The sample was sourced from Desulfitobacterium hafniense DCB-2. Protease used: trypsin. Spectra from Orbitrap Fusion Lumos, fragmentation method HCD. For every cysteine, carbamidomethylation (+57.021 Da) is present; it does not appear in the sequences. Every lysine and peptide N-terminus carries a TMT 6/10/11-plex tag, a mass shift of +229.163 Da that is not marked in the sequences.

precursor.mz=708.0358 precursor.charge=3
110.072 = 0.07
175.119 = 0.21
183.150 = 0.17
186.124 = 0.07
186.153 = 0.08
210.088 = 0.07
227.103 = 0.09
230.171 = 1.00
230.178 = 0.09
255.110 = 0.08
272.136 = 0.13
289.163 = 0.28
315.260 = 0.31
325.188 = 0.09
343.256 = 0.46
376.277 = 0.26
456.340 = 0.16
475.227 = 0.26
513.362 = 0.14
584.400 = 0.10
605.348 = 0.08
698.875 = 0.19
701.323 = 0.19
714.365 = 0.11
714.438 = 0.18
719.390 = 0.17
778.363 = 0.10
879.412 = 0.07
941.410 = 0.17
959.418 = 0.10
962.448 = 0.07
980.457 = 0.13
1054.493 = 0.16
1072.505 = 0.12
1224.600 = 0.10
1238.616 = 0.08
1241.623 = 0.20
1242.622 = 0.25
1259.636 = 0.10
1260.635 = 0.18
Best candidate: NM(ox)GTETTPINVNNDK
Match probability: 90%
Modifications: oxidation on M2 | Formula: C82[13C]8H150N22[15N]2O32S | Calculated monoisotopic mass: 2121.0778 Da | Backbone bonds with an ion: 6 of 14 | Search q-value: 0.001 | Residues the ladder does not order: N1-E5, P8-V11, N13-D14
Ion assignments:
376.277  y1
605.348  y3
719.390  y4
778.363  b5
879.412  b6
980.457  b7
714.365  b5-CH4SO
962.448  b7-H2O
230.171  tag ion